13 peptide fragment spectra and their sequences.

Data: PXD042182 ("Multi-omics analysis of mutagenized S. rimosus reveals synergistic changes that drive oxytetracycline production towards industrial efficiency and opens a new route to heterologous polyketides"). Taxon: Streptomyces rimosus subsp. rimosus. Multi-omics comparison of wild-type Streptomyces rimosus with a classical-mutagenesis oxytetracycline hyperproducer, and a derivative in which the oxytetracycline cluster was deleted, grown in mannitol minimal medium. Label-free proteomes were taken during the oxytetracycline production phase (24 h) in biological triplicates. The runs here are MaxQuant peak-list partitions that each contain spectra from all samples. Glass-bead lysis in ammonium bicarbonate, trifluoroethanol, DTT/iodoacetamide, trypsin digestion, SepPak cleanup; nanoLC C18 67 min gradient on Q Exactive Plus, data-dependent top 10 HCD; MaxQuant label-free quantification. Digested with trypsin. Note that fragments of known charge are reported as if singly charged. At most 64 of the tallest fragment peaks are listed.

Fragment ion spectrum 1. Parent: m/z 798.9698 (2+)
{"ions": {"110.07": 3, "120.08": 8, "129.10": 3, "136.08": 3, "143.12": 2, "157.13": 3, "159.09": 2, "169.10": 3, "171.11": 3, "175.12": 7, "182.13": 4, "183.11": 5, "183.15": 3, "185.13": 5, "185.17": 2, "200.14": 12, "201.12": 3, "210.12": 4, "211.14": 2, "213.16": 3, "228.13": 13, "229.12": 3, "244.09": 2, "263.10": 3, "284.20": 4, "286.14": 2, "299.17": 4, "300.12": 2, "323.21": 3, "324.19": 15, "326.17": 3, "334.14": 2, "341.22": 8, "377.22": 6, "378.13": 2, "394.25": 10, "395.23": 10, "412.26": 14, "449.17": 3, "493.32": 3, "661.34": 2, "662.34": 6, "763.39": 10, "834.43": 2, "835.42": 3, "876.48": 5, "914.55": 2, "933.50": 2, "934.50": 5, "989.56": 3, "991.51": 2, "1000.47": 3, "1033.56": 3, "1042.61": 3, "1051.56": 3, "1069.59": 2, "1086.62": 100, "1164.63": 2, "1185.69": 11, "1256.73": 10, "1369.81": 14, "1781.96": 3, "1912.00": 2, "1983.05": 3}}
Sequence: QVLAVPLIGTLDTTR (high)
Modified residues: none
Precursor neutral mass: 1595.925 Da
Order not fixed by the main ion series: Q1-V2, G9-D12
Fragment ions:
m/z 143.12: AV-CO internal
m/z 157.13: LA-CO internal
m/z 171.11: AV internal
m/z 175.12: y1
m/z 183.15: PL-CO internal
m/z 185.13: LA internal
m/z 185.17: VL-CO internal
m/z 200.14: a2
m/z 201.12: LD-CO internal
m/z 210.12: b2-H2O
m/z 211.14: PL internal
m/z 213.16: VL internal
m/z 228.13: b2
m/z 229.12: LD internal
m/z 284.20: VLA internal
m/z 323.21: b3-H2O
m/z 324.19: b3-NH3
m/z 341.22: b3
m/z 377.22: y3
m/z 394.25: b4-H2O
m/z 395.23: b4-NH3
m/z 412.26: b4
m/z 493.32: b5-H2O
m/z 763.39: y7
m/z 876.48: y8
m/z 989.56: y9
m/z 1069.59: y10-NH3
m/z 1086.62: y10
m/z 1185.69: y11
m/z 1256.73: y12
m/z 1369.81: y13

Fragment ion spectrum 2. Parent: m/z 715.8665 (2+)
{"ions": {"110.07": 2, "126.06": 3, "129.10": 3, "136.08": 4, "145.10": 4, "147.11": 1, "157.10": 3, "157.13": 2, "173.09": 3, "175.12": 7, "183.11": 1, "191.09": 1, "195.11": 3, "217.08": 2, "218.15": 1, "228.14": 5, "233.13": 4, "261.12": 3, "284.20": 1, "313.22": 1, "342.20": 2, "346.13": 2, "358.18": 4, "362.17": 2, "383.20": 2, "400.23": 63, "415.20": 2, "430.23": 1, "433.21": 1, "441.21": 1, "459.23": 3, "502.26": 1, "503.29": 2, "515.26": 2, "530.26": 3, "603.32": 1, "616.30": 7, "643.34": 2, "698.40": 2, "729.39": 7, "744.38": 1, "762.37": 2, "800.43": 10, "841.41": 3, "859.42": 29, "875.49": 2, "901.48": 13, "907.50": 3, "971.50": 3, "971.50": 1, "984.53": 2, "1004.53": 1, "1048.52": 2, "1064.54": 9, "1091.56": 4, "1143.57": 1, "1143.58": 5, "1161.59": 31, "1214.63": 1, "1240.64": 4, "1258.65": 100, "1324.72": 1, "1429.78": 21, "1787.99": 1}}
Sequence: TAPPYTALTDPAGR (high)
Modified residues: none
Precursor neutral mass: 1429.718 Da
Order not fixed by the main ion series: T1-A2, P11-G13
Fragment ions:
m/z 136.08: Imm-Y
m/z 145.10: a2
m/z 173.09: b2
m/z 175.12: y1
m/z 195.11: PP internal
m/z 217.08: TD internal
m/z 233.13: PY-CO internal
m/z 261.12: PY internal
m/z 358.18: PPY internal
m/z 362.17: PYT internal
m/z 383.20: y4-NH3
m/z 400.23: y4
m/z 433.21: PYTA internal
m/z 459.23: PPYT internal
m/z 502.26: a5
m/z 515.26: y5
m/z 530.26: b5
m/z 616.30: y6
m/z 643.34: PPYTAL internal
m/z 729.39: y7
m/z 800.43: y8
m/z 901.48: y9
m/z 1064.54: y10
m/z 1143.58: y11-H2O
m/z 1161.59: y11
m/z 1240.64: y12-H2O
m/z 1258.65: y12

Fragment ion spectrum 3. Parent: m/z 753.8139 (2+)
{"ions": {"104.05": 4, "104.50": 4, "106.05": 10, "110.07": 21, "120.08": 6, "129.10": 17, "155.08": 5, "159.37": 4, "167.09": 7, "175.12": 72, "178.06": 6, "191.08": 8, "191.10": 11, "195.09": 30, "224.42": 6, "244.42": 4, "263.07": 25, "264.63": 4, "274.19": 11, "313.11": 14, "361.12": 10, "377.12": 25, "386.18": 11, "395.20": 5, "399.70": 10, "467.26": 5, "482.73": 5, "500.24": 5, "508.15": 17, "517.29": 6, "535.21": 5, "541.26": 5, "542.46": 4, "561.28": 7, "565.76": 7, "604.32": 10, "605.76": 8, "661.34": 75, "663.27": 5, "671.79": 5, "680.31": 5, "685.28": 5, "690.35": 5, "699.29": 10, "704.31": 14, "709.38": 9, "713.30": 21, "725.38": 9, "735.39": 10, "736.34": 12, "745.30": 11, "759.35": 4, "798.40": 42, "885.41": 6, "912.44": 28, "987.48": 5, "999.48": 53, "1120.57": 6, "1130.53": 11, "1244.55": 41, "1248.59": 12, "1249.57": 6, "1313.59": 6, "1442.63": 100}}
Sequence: M[+15.9949]DNMSNHGSGWVR (high)
Modified residues: oxidation on M1
Precursor neutral mass: 1505.613 Da
Order not fixed by the main ion series: G10-W11
Fragment ions:
m/z 104.05: Imm-M
m/z 110.07: Imm-H
m/z 167.09: HG-CO internal
m/z 175.12: y1
m/z 195.09: HG internal
m/z 263.07: b2
m/z 274.19: y2
m/z 313.11: b3-CH4SO
m/z 361.12: DNM internal
m/z 377.12: b3
m/z 399.70: y7 2+
m/z 500.24: y9 2+
m/z 508.15: b4
m/z 517.29: y4
m/z 565.76: y10 2+
m/z 604.32: y5
m/z 661.34: y6
m/z 671.79: y12-NH3 2+
m/z 680.31: y12 2+
m/z 745.30: parent-NH3 2+
m/z 798.40: y7
m/z 912.44: y8
m/z 999.48: y9
m/z 1130.53: y10
m/z 1244.55: y11

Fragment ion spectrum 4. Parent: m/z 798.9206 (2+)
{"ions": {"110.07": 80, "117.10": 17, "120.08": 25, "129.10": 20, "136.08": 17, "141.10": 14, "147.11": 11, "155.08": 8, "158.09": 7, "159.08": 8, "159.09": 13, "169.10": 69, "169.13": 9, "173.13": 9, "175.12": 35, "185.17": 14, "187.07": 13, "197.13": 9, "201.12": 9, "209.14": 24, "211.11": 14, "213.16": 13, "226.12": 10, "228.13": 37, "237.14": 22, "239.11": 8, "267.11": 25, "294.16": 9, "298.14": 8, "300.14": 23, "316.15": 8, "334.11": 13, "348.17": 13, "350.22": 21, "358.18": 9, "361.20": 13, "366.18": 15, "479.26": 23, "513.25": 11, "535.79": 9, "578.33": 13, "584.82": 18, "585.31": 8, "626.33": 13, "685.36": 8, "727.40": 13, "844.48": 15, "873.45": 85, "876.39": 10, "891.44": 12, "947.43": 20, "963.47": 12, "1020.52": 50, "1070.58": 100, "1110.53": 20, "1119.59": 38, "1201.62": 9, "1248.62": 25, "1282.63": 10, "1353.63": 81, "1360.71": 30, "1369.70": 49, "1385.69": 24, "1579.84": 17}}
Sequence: VQPAMPEGVEEGILK (fairly high)
Modified residues: none
Precursor neutral mass: 1595.827 Da
Order not fixed by the main ion series: V1-Q2, P3-A4, P6-E7, G8-L14
Fragment ions:
m/z 129.10: y1-H2O
m/z 147.11: y1
m/z 211.11: b2-NH3
m/z 228.13: b2
m/z 535.79: y10 2+
m/z 685.36: y13 2+
m/z 844.48: y8
m/z 891.44: b9-H2O
m/z 1070.58: y10
m/z 1201.62: y11
m/z 1369.70: y13

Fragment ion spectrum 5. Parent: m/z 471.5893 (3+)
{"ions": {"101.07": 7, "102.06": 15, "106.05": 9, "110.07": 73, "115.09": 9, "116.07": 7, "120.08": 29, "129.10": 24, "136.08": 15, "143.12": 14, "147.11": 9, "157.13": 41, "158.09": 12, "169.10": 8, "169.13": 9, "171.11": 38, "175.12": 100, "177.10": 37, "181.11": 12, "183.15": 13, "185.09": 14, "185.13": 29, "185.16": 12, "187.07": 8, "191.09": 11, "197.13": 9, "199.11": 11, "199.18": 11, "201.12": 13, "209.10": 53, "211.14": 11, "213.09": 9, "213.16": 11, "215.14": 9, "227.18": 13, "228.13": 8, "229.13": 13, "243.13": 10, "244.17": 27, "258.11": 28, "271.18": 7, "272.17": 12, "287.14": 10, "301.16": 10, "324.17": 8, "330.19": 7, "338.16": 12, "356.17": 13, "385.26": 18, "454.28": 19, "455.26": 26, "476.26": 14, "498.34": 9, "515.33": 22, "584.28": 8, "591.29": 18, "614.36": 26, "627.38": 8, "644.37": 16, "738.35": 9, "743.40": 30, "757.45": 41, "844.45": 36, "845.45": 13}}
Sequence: HAFDITTELPLR (high)
Modified residues: none
Precursor neutral mass: 1411.746 Da
Order not fixed by the main ion series: H1-A2, D4-I5, P10-L11
Fragment ions:
m/z 102.06: Imm-E
m/z 110.07: Imm-H
m/z 120.08: Imm-F
m/z 158.09: y1-NH3
m/z 175.12: y1
m/z 181.11: a2
m/z 191.09: b2-H2O
m/z 209.10: b2
m/z 271.18: y2-NH3
m/z 338.16: b3-H2O
m/z 356.17: b3
m/z 385.26: y3
m/z 498.34: y4
m/z 584.28: b5
m/z 627.38: y5

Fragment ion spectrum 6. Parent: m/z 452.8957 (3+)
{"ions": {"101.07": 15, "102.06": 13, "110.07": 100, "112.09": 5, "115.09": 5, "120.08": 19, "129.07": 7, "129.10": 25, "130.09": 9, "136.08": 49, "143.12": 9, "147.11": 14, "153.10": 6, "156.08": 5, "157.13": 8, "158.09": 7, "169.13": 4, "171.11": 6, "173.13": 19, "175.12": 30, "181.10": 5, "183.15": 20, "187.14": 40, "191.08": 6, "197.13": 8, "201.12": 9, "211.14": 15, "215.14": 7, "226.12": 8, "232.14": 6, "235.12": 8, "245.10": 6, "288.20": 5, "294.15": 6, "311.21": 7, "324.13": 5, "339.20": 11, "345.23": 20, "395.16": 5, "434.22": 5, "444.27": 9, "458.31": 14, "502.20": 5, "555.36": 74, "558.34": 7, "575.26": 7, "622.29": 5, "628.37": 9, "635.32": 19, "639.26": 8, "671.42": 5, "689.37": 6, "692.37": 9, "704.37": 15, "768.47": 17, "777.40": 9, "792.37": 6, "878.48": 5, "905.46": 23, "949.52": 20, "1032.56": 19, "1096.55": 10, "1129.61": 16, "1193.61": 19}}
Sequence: YPM[+15.9949]AGEHPLLGR (high)
Modified residues: oxidation on M3
Precursor neutral mass: 1355.665 Da
Order not fixed by the main ion series: G5-H7
Fragment ions:
m/z 102.06: Imm-E
m/z 110.07: Imm-H
m/z 112.09: Imm-R-NH3
m/z 136.08: Imm-Y
m/z 158.09: y1-NH3
m/z 175.12: y1
m/z 232.14: y2
m/z 324.13: GEH internal
m/z 345.23: y3
m/z 458.31: y4
m/z 502.20: PM[+15.9949]AGE internal
m/z 555.36: y5
m/z 639.26: PM[+15.9949]AGEH internal
m/z 878.48: y8
m/z 949.52: y9
m/z 1032.56: y10-CH4SO
m/z 1096.55: y10
m/z 1129.61: y11-CH4SO
m/z 1193.61: y11

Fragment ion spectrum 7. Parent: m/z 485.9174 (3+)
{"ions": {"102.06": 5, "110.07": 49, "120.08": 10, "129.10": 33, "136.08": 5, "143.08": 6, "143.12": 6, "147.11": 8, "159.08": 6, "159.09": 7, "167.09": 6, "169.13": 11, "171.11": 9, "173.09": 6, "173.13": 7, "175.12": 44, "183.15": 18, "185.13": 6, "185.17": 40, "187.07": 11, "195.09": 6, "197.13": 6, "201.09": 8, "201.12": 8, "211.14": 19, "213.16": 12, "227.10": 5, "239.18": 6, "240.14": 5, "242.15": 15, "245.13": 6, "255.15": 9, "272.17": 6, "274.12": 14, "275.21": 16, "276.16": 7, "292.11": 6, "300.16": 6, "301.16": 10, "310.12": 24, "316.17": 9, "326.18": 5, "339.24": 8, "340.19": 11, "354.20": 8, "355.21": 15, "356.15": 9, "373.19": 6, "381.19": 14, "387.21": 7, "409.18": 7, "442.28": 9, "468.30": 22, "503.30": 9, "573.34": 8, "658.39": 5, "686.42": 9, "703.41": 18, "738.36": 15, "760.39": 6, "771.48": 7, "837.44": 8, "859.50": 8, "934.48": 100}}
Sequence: LVDGHPVTFWER (fairly high)
Modified residues: none
Precursor neutral mass: 1454.730 Da
Order not fixed by the main ion series: L1-V2, D3-H5, T8-E11
Fragment ions:
m/z 102.06: Imm-E
m/z 110.07: Imm-H
m/z 120.08: Imm-F
m/z 159.09: Imm-W
m/z 175.12: y1
m/z 185.17: a2
m/z 213.16: b2
m/z 301.16: b6-H2O 2+
m/z 310.12: DGH internal
m/z 409.18: VDGH internal
m/z 738.36: y5
m/z 837.44: y6
m/z 934.48: y7

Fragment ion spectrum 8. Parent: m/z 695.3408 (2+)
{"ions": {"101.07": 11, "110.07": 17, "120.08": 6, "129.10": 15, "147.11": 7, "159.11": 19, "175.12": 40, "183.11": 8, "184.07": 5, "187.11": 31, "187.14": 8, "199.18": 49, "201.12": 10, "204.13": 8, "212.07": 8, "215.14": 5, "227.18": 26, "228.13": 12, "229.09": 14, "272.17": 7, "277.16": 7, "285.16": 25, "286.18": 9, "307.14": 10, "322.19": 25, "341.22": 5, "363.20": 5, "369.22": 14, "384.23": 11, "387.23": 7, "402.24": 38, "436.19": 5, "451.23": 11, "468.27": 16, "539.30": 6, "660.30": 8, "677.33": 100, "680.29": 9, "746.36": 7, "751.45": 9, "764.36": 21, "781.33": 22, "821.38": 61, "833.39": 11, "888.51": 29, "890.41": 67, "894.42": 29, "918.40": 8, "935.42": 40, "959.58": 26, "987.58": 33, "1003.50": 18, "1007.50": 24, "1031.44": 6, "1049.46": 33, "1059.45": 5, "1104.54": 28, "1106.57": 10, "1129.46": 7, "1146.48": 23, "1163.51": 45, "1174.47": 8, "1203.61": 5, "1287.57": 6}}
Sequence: LLNNNGSPEEFR (high)
Modified residues: none
Precursor neutral mass: 1388.667 Da
Order not fixed by the main ion series: P8-E9
Fragment ions:
m/z 120.08: Imm-F
m/z 175.12: y1
m/z 199.18: a2
m/z 227.18: b2
m/z 228.13: LN internal
m/z 229.09: NN internal
m/z 322.19: y2
m/z 341.22: b3
m/z 451.23: y3
m/z 660.30: y5-NH3
m/z 677.33: y5
m/z 764.36: y6
m/z 821.38: y7
m/z 918.40: y8-NH3
m/z 935.42: y8
m/z 1049.46: y9
m/z 1146.48: y10-NH3
m/z 1163.51: y10

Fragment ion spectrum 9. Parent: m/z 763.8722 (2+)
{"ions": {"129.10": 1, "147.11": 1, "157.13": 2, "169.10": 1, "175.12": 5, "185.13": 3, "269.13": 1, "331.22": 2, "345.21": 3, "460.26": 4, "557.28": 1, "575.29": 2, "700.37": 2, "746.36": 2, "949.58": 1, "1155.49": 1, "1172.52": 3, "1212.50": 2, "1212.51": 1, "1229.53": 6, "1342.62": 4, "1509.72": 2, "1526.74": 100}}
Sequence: ALLGPAC[+57.0215]GPDDERR (high)
Modified residues: carbamidomethylation on C7
Precursor neutral mass: 1525.730 Da
Order not fixed by the main ion series: A1-L2, P5-D10
Fragment ions:
m/z 157.13: a2
m/z 175.12: y1
m/z 185.13: b2
m/z 331.22: y2
m/z 460.26: y3
m/z 557.28: y4-H2O
m/z 575.29: y4
m/z 1155.49: y10-NH3
m/z 1172.52: y10
m/z 1212.50: y11-NH3
m/z 1229.53: y11
m/z 1342.62: y12
m/z 1526.74: parent

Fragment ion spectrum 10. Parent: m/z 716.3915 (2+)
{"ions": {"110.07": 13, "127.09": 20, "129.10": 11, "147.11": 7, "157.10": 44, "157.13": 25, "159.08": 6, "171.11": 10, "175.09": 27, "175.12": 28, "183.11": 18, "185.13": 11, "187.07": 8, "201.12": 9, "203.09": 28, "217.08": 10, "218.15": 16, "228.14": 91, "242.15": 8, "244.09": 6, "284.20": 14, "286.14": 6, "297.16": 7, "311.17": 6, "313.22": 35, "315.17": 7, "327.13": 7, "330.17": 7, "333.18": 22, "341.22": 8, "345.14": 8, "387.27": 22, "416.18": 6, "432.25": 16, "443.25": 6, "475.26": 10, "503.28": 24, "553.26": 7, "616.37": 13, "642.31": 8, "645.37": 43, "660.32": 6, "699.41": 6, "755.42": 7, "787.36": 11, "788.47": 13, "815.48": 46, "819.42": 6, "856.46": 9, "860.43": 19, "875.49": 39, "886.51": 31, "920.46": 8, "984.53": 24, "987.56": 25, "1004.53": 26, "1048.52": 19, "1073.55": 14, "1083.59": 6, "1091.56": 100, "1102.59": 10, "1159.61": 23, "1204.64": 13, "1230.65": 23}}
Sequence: VGAISESATLAVDAK (high)
Modified residues: none
Precursor neutral mass: 1430.768 Da
Order not fixed by the main ion series: V1-G2, S7-T9
Fragment ions:
m/z 129.10: a2
m/z 147.11: y1
m/z 157.10: b2
m/z 157.13: AI-CO internal
m/z 159.08: SA internal
m/z 171.11: AV internal
m/z 185.13: AI internal
m/z 187.07: DA internal
m/z 201.12: y2-NH3
m/z 217.08: SE internal
m/z 218.15: y2
m/z 228.14: b3
m/z 242.15: GAI internal
m/z 284.20: LAV internal
m/z 286.14: AVD internal
m/z 313.22: a4
m/z 315.17: y3-H2O
m/z 330.17: ISE internal
m/z 333.18: y3
m/z 341.22: b4
m/z 432.25: y4
m/z 503.28: y5
m/z 616.37: y6
m/z 875.49: y9
m/z 1004.53: y10
m/z 1073.55: y11-H2O
m/z 1091.56: y11
m/z 1204.64: y12

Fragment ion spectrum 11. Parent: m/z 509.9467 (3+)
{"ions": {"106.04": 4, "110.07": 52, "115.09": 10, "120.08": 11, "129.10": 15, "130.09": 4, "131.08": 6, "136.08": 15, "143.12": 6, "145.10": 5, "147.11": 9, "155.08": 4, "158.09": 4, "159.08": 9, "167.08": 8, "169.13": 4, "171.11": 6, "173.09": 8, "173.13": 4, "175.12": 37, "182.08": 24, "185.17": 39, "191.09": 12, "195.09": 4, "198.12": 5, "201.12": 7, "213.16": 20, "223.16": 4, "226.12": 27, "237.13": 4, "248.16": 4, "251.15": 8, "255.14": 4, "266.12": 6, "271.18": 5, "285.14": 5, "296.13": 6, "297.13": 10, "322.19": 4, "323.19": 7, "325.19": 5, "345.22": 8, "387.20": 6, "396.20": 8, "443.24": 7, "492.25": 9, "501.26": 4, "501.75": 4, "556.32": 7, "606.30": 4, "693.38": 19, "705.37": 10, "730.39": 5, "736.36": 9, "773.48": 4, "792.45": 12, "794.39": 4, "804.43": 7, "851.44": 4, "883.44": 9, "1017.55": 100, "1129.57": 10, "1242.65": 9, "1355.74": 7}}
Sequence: TALLQSSGRPGDVAR (fairly high)
Modified residues: none
Precursor neutral mass: 1526.818 Da
Order not fixed by the main ion series: T1-A2, S6-A14
Fragment ions:
m/z 145.10: a2
m/z 155.08: b2-H2O
m/z 158.09: y1-NH3
m/z 173.09: b2
m/z 175.12: y1
m/z 492.25: y10-H2O 2+
m/z 501.26: y10 2+
m/z 705.37: y14-NH3 2+
m/z 1129.57: y11
m/z 1242.65: y12
m/z 1355.74: y13

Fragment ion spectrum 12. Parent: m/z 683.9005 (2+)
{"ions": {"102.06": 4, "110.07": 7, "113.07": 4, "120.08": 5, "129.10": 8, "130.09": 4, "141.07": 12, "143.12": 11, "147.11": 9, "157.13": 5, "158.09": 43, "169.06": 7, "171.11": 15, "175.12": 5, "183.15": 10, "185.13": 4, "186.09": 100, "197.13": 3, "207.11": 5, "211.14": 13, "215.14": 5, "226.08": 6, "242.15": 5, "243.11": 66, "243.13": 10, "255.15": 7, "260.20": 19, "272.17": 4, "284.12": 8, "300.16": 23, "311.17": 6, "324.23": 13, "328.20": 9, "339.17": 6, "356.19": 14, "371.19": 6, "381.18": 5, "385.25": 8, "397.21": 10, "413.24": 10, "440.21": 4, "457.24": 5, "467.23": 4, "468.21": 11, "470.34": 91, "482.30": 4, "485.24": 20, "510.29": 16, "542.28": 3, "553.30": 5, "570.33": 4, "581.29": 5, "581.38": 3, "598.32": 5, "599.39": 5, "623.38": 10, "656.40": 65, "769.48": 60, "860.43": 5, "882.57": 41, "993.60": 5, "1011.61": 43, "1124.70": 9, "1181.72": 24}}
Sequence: NAGLEIIGEPILK (high)
Modified residues: none
Precursor neutral mass: 1365.786 Da
Order not fixed by the main ion series: N1-A2, G8-E9, P10-I11
Fragment ions:
m/z 102.06: Imm-E
m/z 129.10: y1-H2O
m/z 130.09: y1-NH3
m/z 143.12: GL-CO internal
m/z 147.11: y1
m/z 158.09: a2
m/z 169.06: b2-NH3
m/z 171.11: GL internal
m/z 183.15: PI-CO internal
m/z 186.09: b2
m/z 211.14: PI internal
m/z 215.14: LE-CO internal
m/z 226.08: b3-NH3
m/z 242.15: AGL internal
m/z 243.11: b3
m/z 243.13: LE internal
m/z 260.20: y2
m/z 284.12: GEP internal
m/z 300.16: GLE internal
m/z 324.23: PIL internal
m/z 328.20: a4
m/z 339.17: b4-NH3
m/z 356.19: b4
m/z 371.19: AGLE internal
m/z 397.21: IGEP internal
m/z 413.24: GLEI internal
m/z 457.24: a5
m/z 467.23: b5-H2O
m/z 468.21: b5-NH3
m/z 470.34: y4
m/z 485.24: b5
m/z 570.33: a6
m/z 581.29: b6-NH3
m/z 598.32: b6
m/z 656.40: y6
m/z 769.48: y7
m/z 882.57: y8
m/z 993.60: y9-H2O
m/z 1011.61: y9
m/z 1124.70: y10
m/z 1181.72: y11

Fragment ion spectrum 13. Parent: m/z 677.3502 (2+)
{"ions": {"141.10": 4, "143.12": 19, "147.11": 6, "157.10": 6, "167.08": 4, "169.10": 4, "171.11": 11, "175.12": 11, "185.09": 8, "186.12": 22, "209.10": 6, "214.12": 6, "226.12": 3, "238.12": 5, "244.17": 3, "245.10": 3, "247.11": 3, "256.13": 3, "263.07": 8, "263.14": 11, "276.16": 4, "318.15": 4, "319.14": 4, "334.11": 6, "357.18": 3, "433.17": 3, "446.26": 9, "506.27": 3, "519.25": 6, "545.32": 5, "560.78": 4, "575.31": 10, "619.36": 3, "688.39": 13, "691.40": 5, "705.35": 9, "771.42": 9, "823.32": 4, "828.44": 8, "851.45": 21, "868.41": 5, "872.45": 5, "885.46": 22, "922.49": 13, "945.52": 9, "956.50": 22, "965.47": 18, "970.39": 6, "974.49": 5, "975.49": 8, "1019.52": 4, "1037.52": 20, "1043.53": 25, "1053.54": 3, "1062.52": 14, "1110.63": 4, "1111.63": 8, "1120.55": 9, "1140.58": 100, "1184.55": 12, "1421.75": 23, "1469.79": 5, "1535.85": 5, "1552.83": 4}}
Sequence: NVPSAGGPEAWIR (high)
Modified residues: none
Precursor neutral mass: 1352.686 Da
Order not fixed by the main ion series: N1-V2, P8-E9, A10-I12
Fragment ions:
m/z 175.12: y1
m/z 186.12: a2
m/z 214.12: b2
m/z 238.12: PSA-H2O internal
m/z 256.13: PSA internal
m/z 545.32: y4
m/z 771.42: y6
m/z 828.44: y7
m/z 885.46: y8
m/z 956.50: y9
m/z 1043.53: y10
m/z 1140.58: y11